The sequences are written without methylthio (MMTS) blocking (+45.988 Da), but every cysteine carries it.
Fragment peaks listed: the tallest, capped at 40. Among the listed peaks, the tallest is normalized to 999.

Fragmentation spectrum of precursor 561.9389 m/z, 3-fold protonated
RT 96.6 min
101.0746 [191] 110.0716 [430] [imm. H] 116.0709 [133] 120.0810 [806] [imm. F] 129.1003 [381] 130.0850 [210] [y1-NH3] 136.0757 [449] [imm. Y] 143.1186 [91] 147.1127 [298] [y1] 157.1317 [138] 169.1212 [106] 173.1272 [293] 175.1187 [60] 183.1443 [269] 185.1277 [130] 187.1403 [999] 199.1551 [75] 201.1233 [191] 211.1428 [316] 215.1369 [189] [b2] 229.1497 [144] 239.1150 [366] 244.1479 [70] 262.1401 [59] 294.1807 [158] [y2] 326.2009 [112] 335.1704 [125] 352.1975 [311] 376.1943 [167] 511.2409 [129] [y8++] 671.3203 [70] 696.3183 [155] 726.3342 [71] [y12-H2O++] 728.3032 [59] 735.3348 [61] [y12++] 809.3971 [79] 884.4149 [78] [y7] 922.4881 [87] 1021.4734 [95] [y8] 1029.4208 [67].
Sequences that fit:
#1 TLEGYVHQEDAFFK (fairly high)
PTMs: none; Formula: C78H110N18O24; Error: +0.5 ppm; Bond coverage: 5 of 13; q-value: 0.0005; Precursor neutral mass: 1682.795 Da

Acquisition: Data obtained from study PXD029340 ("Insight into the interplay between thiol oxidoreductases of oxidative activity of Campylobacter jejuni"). Sample source (organism): Campylobacter jejuni subsp. jejuni 81116. Recorded for this sample: strain: 81116; genome: CP000814; material: cells; extract: periplasmic proteins (osmotic shock, TCA precipitation); medium: BHI with 5% fetal bovine serum; time: 16-18 h; setting: microaerobic, 37 °C. Enzyme: trypsin. MS used: Q Exactive.